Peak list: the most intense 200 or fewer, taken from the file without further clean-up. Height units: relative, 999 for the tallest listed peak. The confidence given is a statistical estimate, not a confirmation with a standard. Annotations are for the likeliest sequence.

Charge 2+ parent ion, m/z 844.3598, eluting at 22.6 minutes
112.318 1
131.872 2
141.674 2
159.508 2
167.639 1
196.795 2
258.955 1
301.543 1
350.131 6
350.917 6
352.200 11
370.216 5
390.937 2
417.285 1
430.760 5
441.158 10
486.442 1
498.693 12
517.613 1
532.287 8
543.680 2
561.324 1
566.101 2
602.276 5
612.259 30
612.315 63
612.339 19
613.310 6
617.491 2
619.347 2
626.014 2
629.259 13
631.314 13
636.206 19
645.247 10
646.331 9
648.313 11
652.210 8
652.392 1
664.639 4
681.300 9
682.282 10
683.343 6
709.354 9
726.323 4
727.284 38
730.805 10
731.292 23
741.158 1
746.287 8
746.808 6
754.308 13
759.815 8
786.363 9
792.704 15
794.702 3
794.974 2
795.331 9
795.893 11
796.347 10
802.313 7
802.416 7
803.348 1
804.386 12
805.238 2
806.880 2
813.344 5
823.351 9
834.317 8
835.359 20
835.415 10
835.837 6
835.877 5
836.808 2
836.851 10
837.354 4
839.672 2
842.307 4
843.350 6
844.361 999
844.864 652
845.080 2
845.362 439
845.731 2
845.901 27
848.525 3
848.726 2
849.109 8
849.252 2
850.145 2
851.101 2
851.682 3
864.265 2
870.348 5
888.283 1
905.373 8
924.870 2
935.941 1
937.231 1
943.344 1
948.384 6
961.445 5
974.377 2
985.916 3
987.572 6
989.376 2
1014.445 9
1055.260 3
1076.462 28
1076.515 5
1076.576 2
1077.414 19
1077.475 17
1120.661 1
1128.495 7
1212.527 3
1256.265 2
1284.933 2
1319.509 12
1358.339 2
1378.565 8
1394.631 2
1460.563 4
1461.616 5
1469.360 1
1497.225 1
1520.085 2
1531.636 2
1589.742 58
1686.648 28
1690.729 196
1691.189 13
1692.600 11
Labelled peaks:
352.200: y3-NH3
612.259: y4
612.315: b6
727.284: y5
730.805: y12(2+)
835.359: p-H2O(2+)
835.837: p-NH3(2+)
842.307: y6
844.361: p(2+)
844.864: p(2+) isotope
845.362: p(2+) 2nd isotope
961.445: b9
989.376: y7
1076.462: b10
1319.509: b11
1460.563: y12
Sequence: ARPATDSFDDY[Phospho]PPR (confidence 99%)
Calculated mass: 1686.7039 Da
Mass error: +0.7 ppm
From protein: Eukaryotic translation initiation factor 4B (EIF4B, P23588)
Residues: 201-214
Protein's organism: Homo sapiens
Neutral mass: 1686.705 Da

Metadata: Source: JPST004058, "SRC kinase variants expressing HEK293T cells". Species of origin: Homo sapiens. Lysate digested with EasyPep Mini kit; phosphopeptides enriched with High-Select TiO2 kit; LC-MS/MS. Experimental condition: strain: HEK293T; material: cell lysate; extract: TiO2 phosphopeptide enrichment. Digested with trypsin.